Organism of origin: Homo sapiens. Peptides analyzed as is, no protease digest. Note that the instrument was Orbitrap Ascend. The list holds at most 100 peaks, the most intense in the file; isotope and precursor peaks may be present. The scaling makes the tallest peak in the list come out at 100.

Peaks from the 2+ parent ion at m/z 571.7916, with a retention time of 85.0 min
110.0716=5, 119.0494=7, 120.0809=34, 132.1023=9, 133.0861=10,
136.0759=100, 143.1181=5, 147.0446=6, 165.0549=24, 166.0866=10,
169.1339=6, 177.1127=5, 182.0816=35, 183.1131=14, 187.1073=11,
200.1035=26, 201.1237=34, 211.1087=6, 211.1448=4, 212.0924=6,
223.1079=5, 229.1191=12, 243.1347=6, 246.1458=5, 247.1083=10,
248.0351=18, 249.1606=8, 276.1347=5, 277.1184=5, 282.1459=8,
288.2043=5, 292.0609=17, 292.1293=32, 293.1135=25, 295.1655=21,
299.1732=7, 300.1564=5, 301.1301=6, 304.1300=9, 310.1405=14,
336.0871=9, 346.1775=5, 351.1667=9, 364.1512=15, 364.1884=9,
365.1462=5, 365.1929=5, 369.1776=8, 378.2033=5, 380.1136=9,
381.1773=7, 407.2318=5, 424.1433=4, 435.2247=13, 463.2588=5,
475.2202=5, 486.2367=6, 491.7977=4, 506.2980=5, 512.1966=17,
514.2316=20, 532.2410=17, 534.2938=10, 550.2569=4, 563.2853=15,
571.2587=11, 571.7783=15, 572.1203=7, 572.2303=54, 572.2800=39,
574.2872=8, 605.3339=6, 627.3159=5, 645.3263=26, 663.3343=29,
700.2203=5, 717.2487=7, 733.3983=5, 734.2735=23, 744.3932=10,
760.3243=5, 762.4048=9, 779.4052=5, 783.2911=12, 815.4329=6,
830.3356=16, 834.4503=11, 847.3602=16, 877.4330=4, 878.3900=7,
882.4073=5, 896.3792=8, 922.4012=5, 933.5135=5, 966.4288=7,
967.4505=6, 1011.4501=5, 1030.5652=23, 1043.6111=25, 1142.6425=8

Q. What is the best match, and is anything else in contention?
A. EVASYLVAQY
Estimated confidence: 0.99

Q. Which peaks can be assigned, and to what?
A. {"182.0816": "y1", "310.1405": "y2", "381.1773": "y3", "229.1191": "b2", "300.1564": "b3", "550.2569": "b5", "663.3343": "b6", "762.4048": "b7", "292.1293": "y2-18", "293.1135": "y2-17", "364.1512": "y3-17", "211.1087": "b2-18", "282.1459": "b3-18", "369.1776": "b4-18", "532.2410": "b5-18", "645.3263": "b6-18", "744.3932": "b7-18", "815.4329": "b8-18", "201.1237": "a2", "299.1732": "internal VAQ", "346.1775": "internal SYL-18", "364.1884": "internal SYL", "435.2247": "internal ASYL", "463.2588": "internal SYLV", "136.0759": "Imm-Y", "365.1929": "internal SYL 13C"}

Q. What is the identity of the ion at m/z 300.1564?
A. At m/z 300.1564 the ion is b3, which denotes the first 3 residues (EVA), charge 1+.

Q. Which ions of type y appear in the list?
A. y1, y2 and y3.